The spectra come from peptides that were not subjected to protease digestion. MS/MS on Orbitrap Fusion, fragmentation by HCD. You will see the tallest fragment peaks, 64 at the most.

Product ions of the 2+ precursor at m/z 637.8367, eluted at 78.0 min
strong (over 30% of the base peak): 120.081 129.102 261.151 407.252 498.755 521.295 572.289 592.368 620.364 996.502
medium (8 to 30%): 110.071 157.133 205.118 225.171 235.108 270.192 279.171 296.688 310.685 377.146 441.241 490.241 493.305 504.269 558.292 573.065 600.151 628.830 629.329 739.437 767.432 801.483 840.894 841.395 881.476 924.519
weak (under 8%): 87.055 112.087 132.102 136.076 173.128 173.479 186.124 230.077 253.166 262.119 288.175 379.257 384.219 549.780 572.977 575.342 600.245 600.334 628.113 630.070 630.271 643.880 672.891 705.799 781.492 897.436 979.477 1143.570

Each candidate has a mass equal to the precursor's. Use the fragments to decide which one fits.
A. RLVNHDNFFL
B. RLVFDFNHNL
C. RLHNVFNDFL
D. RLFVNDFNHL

It is C, RLHNVFNDFL. Counting the matched b and y ions gives 9 for A, 4 for B, 15 for C and 4 for D.

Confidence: 99%
Assigned peaks:
imm F	120.081
b8²⁺	498.755
b8	996.502
b5	620.364
b4	521.295
b9²⁺	572.289
a5	592.368
b3	407.252
b6	767.432
internal FND	377.146
b5²⁺	310.685
b8-NH3²⁺	490.241
y2	279.171
b7	881.476
imm H	110.071
b7²⁺	441.241
precursor-NH3²⁺	629.329
a6	739.437
b2	270.192
b4-NH3	504.269
precursor-H2O²⁺	628.830
b8-NH3	979.477
internal FN	262.119
imm N	87.055
internal ND	230.077
y1	132.102
b6²⁺	384.219
b2-NH3	253.166
b9	1143.570
imm R-NH3	112.087
a3	379.257